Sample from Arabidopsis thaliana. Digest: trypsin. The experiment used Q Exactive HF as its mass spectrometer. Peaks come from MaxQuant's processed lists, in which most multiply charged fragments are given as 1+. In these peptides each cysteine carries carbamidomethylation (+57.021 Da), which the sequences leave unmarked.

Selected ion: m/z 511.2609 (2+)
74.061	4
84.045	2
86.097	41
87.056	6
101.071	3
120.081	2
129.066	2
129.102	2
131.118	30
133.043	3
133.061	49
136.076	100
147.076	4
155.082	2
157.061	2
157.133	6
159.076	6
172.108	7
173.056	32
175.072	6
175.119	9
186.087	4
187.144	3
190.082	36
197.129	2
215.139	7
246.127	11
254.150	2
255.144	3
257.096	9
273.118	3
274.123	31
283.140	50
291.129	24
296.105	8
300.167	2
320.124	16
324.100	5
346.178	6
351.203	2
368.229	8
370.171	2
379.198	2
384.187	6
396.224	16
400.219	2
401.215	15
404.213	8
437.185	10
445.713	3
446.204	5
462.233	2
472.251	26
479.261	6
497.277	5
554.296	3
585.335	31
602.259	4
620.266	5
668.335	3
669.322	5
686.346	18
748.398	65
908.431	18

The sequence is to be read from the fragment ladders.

At charge 2+, a precursor m/z of 511.2609 gives a neutral mass of 1020.507 Da.

y series (read from the C-terminus; start 19.018, water plus a proton):
y1 175.119: +156.101 = R
y3 401.215: +226.096 = a mass that would fit E + P
y4 472.251: +71.036 = A
y5 585.335: +113.084 = L/I
y6 748.398: +163.063 = Y
y7 908.431: +160.033 = C(+57.02)
Last y ion to whole peptide (MH+): 113.08 = L/I

With a proton (1.007) as the starting point, the b ladder from the N-terminus reads:
b2 274.123: +273.116 = a mass that would fit C(+57.02) + L/I, or S + W
b3 437.185: +163.062 = Y

These singly charged ions give only part of the sequence: LCYLA[226.096 Da]R. Each L may be isoleucine.

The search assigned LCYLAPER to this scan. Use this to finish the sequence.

Gap 226.096 -> PE (226.095)
The peptide's calculated mass is 1020.506 Da.

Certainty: 99%
Peak labels: 84.045 (immonium E-H2O), 86.097 (immonium L/I), 133.043 (immonium C(cam)), 136.076 (immonium Y), 175.119 (y1), 246.127 (a2), 274.123 (b2), 296.105 (internal-CY-CO), 324.100 (internal-CY), 384.187 (y3-NH3), 401.215 (y3), 437.185 (b3), 445.713 (y7-H2O++), 446.204 (y7-NH3++), 472.251 (y4), 585.335 (y5), 748.398 (y6), 908.431 (y7)